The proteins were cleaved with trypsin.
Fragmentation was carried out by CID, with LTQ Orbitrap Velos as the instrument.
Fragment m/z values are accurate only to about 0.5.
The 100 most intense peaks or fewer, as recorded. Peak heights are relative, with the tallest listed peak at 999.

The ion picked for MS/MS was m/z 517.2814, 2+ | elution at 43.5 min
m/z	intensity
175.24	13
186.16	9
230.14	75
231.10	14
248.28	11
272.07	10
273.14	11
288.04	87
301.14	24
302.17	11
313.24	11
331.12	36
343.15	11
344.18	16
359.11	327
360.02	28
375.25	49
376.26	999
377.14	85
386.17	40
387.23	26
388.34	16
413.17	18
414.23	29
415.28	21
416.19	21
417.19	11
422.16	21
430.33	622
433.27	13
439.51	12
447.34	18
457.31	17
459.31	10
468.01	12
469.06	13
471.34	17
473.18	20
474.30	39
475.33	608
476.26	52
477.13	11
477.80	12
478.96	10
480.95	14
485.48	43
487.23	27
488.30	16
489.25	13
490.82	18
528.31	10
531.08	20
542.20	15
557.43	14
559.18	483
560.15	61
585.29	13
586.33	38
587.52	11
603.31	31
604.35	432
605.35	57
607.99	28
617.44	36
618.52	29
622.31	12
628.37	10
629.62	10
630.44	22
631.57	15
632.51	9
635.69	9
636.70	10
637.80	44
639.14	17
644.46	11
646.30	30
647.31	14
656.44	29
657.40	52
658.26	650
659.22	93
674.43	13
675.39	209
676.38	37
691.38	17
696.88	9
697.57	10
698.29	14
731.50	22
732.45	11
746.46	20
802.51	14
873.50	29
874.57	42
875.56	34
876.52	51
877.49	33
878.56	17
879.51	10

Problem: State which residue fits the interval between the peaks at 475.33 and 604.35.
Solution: The peaks are 129.02 apart, matching glutamate (E) with residue mass 129.04.

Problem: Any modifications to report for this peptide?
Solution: Yes. What should be reported: acetylation on the N-terminus and a TMT 6/10/11-plex tag on K7.

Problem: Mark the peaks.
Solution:
m/z 376.26: y1
m/z 658.26: b6
m/z 475.33: y2
m/z 559.18: b5
m/z 604.35: y3
m/z 359.11: b3
m/z 675.39: y4
m/z 659.22: b6 M+1
m/z 288.04: b2
m/z 377.14: y1 M+1
m/z 560.15: b5 M+1
m/z 605.35: y3 M+1
m/z 476.26: y2 M+1
m/z 657.40: y4-H2O
m/z 586.33: y3-H2O
m/z 676.38: y4 M+1
m/z 331.12: a3
m/z 360.02: b3 M+1
m/z 587.52: y3-H2O M+1

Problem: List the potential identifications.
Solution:
1) [+42.0106]-MNAAEVK[+229.1629]	99%

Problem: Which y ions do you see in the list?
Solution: y1, y2, y3 and y4.